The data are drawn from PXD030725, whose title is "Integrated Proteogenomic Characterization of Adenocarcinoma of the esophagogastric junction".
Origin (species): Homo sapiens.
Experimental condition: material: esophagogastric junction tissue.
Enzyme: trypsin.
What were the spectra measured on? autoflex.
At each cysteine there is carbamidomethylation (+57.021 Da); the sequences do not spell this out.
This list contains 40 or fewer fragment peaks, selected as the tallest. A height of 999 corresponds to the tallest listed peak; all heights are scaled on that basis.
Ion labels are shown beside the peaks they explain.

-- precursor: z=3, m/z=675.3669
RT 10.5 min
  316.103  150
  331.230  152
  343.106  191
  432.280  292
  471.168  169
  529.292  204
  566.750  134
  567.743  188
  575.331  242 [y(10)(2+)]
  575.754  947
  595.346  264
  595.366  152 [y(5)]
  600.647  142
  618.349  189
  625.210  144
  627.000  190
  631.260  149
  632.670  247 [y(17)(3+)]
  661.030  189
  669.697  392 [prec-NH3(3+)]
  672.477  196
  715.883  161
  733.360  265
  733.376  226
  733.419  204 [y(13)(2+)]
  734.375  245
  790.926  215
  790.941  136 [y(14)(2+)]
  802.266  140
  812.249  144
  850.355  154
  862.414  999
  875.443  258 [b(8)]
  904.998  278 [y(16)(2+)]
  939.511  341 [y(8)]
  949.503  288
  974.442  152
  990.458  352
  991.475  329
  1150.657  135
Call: KSDLDTSKPLSEKPITHK
Confidence in the match: 90%
Molecular formula: C88H150N24O30 | Matched intensity: 23% | Cleavages seen: 7 of 17 | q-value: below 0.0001 | Protein match: Solute carrier family 12 member 2 (SLC12A2, P55011) | Residues: 959-976 | Species: Homo sapiens | Measured neutral mass: 2023.079 Da | Residues the ladder does not order: D3-L4, T6-K8, P9-L10, S11-K13, P14-K18